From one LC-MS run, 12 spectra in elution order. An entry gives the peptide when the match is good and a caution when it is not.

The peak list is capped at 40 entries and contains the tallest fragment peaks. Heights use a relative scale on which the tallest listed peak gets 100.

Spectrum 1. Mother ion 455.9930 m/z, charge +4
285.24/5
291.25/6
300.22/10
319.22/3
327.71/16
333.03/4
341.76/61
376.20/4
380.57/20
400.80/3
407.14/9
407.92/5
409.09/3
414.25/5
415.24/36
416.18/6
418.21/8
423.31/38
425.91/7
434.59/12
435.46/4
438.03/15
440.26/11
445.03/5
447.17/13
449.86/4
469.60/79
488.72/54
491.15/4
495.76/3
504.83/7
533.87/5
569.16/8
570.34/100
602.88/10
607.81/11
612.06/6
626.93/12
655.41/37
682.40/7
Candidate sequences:
* K[TMT6plex]GPGLYYVDEHGTR: fairly high
Elemental formula: C79[13C]4H126N21[15N]O24; Monoisotopic mass: 1819.9420 Da; Precursor error: +0.5 ppm; Share of listed intensity explained: 74%; Taxon: Homo sapiens; Precursor neutral mass: 1819.943 Da
Fragment assignments:
y5^2+: 300.22
b5^2+: 341.76
y9^3+: 380.57
y7^2+: 407.14
b2: 415.24
b2 M+1: 416.18
b6^2+: 423.31
y12^3+: 469.60
y8^2+ or y13^3+: 488.72
b7^2+: 504.83
y9^2+: 570.34
b9-H2O^2+: 602.88
y10^2+: 626.93
y11^2+: 655.41
b5: 682.40

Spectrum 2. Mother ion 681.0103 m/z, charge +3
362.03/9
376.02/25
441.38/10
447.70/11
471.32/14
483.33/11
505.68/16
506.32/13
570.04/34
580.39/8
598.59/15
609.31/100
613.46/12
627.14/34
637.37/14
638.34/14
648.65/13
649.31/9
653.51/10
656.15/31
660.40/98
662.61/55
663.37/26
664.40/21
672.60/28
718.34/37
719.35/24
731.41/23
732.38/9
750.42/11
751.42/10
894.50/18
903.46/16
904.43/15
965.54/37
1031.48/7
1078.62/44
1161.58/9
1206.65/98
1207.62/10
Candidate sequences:
* [TMT6plex]-NVLGHMQ[Deamidated]QGGAPSPFDR: low
* [TMT6plex]-N[Deamidated]VLGHMQQGGAPSPFDR: very low
Too few site-determining ions to place the modification firmly.
Taxon: Homo sapiens; Precursor neutral mass: 2040.009 Da
Fragment assignments (top candidate):
b5^2+: 376.02
b6^2+: 441.38
b7^2+: 505.68
b8^2+: 570.04
b9^2+: 598.59
b4: 613.46
b10^2+: 627.14
y12-H2O^2+: 637.37
b11-H2O^2+: 653.51
b11^2+: 662.61
y6: 718.34
b5: 750.42
y9: 903.46
y10: 1031.48

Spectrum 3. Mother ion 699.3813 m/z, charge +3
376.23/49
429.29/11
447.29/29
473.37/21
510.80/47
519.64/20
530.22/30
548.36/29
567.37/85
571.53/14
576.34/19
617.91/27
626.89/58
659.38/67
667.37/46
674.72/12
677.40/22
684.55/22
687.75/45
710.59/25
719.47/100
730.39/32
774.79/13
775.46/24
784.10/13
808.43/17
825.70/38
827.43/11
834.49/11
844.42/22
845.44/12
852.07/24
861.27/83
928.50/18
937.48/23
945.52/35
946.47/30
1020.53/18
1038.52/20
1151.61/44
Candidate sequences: unknown
Precursor neutral mass: 2095.122 Da

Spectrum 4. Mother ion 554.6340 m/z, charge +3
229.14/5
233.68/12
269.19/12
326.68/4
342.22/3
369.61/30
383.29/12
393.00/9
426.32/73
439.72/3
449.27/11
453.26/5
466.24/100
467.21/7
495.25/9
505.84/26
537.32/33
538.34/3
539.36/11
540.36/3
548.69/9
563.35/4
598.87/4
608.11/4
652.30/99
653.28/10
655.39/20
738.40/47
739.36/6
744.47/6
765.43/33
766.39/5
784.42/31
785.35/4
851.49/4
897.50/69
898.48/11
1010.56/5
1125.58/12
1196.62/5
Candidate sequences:
* [TMT6plex]-YYVT[Formyl]IIDAPGHR: fairly high
Elemental formula: C74[13C]4H117N18[15N]O21; Monoisotopic mass: 1660.8776 Da; Precursor error: +1.5 ppm; Share of listed intensity explained: 78%; Precursor neutral mass: 1660.880 Da
Fragment assignments:
y4^2+: 233.68
y5^2+: 269.19
y6^2+: 326.68
y10^3+: 369.61
y7^2+: 383.29
b4^2+: 393.00
y8^2+: 439.72
y4-NH3 or b5^2+: 449.27
y4: 466.24
y4 M+1: 467.21
y9-H2O^2+: 495.25
b6^2+: 505.84
y5: 537.32
precursor-H2O^3+: 548.69
b7^2+: 563.35
b8^2+: 598.87
y6: 652.30
y6 M+1: 653.28
b3: 655.39
b11^2+: 744.47
y7: 765.43
b4: 784.42
b4 M+1: 785.35
b5: 897.50
b5 M+1: 898.48
b6: 1010.56
b7: 1125.58
b8: 1196.62

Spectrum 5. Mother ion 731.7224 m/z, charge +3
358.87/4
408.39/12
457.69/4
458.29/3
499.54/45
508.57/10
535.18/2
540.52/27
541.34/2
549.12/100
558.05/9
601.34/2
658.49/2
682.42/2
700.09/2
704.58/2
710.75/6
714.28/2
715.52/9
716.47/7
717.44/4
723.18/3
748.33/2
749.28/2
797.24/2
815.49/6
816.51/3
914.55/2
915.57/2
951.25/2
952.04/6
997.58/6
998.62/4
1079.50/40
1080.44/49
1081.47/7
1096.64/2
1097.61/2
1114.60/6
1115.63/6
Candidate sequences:
* [TMT6plex]-TVTNAVVTVPAYFND[Dehydrated]SQR: very low
* [TMT6plex]-TVTNAVVTVPAYFNDS[Dehydrated]QR: very low
Too few site-determining ions to place the modification firmly.
Precursor neutral mass: 2192.145 Da
Fragment assignments (top candidate):
b6^2+: 408.39
b8^2+: 508.57
y9^2+: 540.52
b9-H2O^2+: 549.12
b9^2+: 558.05
y5: 601.34
b5: 716.47
b5 M+1: 717.44
y6: 748.33
b6: 815.49
b6 M+1: 816.51
b7: 914.55
b8-H2O: 997.58
y9: 1079.50
b9-NH3: 1097.61
b9: 1114.60

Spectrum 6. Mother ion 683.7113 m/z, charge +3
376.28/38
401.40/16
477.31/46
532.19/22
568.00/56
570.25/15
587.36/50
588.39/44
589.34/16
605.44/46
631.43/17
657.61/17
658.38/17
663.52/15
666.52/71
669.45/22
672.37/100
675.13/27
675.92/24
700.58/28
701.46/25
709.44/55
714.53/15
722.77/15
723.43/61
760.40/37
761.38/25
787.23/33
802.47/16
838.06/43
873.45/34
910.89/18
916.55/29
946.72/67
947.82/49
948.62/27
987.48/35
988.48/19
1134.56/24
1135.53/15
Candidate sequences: unassigned
Precursor neutral mass: 2048.112 Da

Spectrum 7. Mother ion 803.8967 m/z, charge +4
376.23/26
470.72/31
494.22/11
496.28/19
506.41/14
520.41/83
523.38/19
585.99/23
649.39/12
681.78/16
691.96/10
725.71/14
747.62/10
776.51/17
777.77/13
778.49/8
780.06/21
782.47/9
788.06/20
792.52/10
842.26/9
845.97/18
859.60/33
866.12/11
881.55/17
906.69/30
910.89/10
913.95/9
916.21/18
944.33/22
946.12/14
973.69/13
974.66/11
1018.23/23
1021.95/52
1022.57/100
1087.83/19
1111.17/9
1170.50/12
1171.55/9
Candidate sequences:
* [TMT6plex]-EHPW[Dioxidation]EVMPDLYFYRDPEEIEK[TMT6plex]: fairly high
Elemental formula: C142[13C]8H216N30[15N]2O44S; Monoisotopic mass: 3211.5578 Da; Precursor error: -0.0 ppm; Share of listed intensity explained: 50%; Precursor neutral mass: 3211.558 Da
Fragment assignments:
y1: 376.23
b5^2+: 470.72
b2: 496.28
b6^2+: 520.41
b7^2+: 585.99
b9^2+: 691.96
y15^3+: 725.71
y4 or b15^3+: 747.62
y10^2+: 777.77
y11^2+: 859.60
y19^3+: 906.69
y12^2+: 916.21
y6 or y13^2+: 973.69
y14^2+: 1021.95
y15^2+: 1087.83
b7: 1170.50
b7 M+1: 1171.55

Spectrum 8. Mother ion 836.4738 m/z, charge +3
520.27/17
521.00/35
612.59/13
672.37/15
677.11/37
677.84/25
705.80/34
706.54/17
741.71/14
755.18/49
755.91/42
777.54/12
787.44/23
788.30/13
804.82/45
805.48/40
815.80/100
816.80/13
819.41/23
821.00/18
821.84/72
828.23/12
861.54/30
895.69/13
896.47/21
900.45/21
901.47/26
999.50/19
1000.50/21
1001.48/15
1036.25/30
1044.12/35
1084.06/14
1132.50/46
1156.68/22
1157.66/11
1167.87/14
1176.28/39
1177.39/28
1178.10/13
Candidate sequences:
* [TMT6plex]-LLSRPQDALEGVVLS[Formyl]PSLEAR: very low
Precursor neutral mass: 2506.400 Da
Fragment assignments:
b7^2+: 520.27
b9^2+: 612.59
y6: 672.37
b10^2+: 677.11
b11^2+: 705.80
b12^2+: 755.18
y7: 787.44
y7 M+1: 788.30
b13^2+: 804.82
y8: 900.45
y9: 999.50

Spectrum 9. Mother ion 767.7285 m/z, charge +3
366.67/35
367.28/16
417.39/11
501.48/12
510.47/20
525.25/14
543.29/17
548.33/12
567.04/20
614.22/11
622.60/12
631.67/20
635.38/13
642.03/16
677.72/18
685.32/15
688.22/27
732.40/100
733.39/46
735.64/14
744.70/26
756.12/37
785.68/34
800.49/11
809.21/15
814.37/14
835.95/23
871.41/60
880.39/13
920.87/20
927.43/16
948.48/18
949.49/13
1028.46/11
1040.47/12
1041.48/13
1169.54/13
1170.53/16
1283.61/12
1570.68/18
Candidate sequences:
* EDAQVAAEILEIADTPSGDK[TMT6plex]: high
Elemental formula: C95[13C]4H162N23[15N]O38; Monoisotopic mass: 2300.1586 Da; Precursor error: +2.2 ppm; Share of listed intensity explained: 67%; Taxon: Homo sapiens; Precursor neutral mass: 2300.164 Da
Fragment assignments:
y5^2+: 366.67
y6^2+: 417.39
y8^2+: 510.47
b5-H2O: 525.25
b5: 543.29
y3: 548.33
y9^2+: 567.04
b6: 614.22
y10^2+: 631.67
y4: 635.38
b12^2+: 642.03
b13^2+: 677.72
b7: 685.32
y11^2+: 688.22
y5: 732.40
y5 M+1: 733.39
y12^2+: 744.70
b15^2+: 785.68
y13^2+: 809.21
b8: 814.37
y15^2+: 880.39
b9: 927.43
y7: 948.48
y7 M+1: 949.49
b10: 1040.47
b11: 1169.54

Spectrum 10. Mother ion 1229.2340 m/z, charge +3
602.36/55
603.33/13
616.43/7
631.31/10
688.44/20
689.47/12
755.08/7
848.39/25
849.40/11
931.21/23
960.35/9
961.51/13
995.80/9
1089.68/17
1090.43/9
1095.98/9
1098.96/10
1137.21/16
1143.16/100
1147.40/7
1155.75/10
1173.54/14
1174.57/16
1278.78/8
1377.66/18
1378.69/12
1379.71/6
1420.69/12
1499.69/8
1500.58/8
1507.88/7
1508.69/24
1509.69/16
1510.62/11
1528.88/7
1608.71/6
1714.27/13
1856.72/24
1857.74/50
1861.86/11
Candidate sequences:
* LFPNSLDQTDMHGDSEYNIMFGPDIC[Carbamidomethyl]GPGTK[TMT6plex]: fairly high
Elemental formula: C157[13C]4H242N39[15N]O53S3; Monoisotopic mass: 3684.6738 Da; Precursor error: +1.7 ppm; Share of listed intensity explained: 32%; Taxon: Homo sapiens; Precursor neutral mass: 3684.680 Da
Fragment assignments:
y4: 631.31
y5: 688.44
y5 M+1: 689.47
y12^2+: 755.08
y6: 848.39
y6 M+1: 849.40
y7: 961.51
b19^2+: 1089.68
y9: 1173.54
y11: 1377.66
y11 M+1: 1378.69
b26^2+: 1499.69
y25^2+: 1507.88
y12: 1508.69
y12 M+1: 1509.69

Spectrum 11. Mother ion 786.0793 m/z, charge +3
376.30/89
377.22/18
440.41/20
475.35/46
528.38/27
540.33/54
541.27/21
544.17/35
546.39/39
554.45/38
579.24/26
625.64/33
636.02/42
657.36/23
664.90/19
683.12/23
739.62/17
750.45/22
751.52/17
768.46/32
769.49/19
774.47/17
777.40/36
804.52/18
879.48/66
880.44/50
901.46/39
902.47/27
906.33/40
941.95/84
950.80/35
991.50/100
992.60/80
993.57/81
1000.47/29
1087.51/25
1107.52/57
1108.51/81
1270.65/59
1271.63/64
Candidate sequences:
* [TMT6plex]-FYPLEIDYGQDEE[Dehydrated]AVK[TMT6plex]: low
* [TMT6plex]-FYPLEIDYGQD[Dehydrated]EEAVK[TMT6plex]: low
* [TMT6plex]-FYPLEIDYGQDE[Dehydrated]EAVK[TMT6plex]: very low
Too few site-determining ions to place the modification firmly.
Taxon: Homo sapiens; Precursor neutral mass: 2355.216 Da
Fragment assignments (top candidate):
y1: 376.30
b5^2+: 440.41
y2: 475.35
y3-H2O: 528.38
b2: 540.33
b2 M+1: 541.27
y8^2+: 544.17
y3: 546.39
y9^2+: 625.64
b8^2+: 636.02
y4: 657.36
y10^2+: 683.12
y11^2+: 739.62
b4: 750.45
b5: 879.48
y6: 901.46
y6 M+1: 902.47
b13^2+: 906.33
b7: 1107.52
b8: 1270.65

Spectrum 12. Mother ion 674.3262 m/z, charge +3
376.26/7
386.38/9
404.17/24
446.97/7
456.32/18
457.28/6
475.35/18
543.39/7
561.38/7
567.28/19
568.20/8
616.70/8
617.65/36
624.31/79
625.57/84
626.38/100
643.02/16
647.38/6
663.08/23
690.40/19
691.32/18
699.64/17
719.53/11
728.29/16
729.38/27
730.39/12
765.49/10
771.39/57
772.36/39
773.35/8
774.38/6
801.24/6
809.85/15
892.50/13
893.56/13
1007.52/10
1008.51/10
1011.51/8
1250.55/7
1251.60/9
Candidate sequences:
* [TMT6plex]-LISWYDNEFGYS[Formyl]NR: fairly high
Elemental formula: C90[13C]4H130N21[15N]O28; Monoisotopic mass: 2019.9529 Da; Precursor error: +1.9 ppm; Share of listed intensity explained: 58%; Taxon: Homo sapiens; Precursor neutral mass: 2019.957 Da
Fragment assignments:
y6^2+: 386.38
y3: 404.17
b5^2+: 446.97
b2: 456.32
b2 M+1: 457.28
b3: 543.39
b7^2+: 561.38
y4: 567.28
y4 M+1: 568.20
b8-H2O^2+: 616.70
y5: 624.31
b8^2+: 625.57
b9-H2O^2+: 690.40
b9^2+: 699.64
b10^2+: 728.29
b4: 729.38
b4 M+1: 730.39
y6: 771.39
b11^2+: 809.85
b5: 892.50
b6: 1007.52
b8: 1250.55

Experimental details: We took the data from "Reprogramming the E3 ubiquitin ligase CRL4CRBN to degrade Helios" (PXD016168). This sample is of Homo sapiens origin. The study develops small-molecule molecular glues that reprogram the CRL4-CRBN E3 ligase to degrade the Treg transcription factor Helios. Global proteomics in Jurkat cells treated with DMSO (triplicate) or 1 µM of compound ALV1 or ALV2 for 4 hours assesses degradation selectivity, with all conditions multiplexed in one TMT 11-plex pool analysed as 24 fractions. Sample conditions: run type: fraction series; strain: Jurkat; material: cells; health: T-cell acute lymphoblastic leukemia cell line; time: 4 hours; tmt channels: vehicle (DMSO) x3, ALV1 1 µM, ALV2 1 µM; fraction: 2. Protease for the digest: trypsin. Mass spectrometer Orbitrap Fusion Lumos, fragmentation CID. The fragment scans are low resolution (about ±0.5 m/z).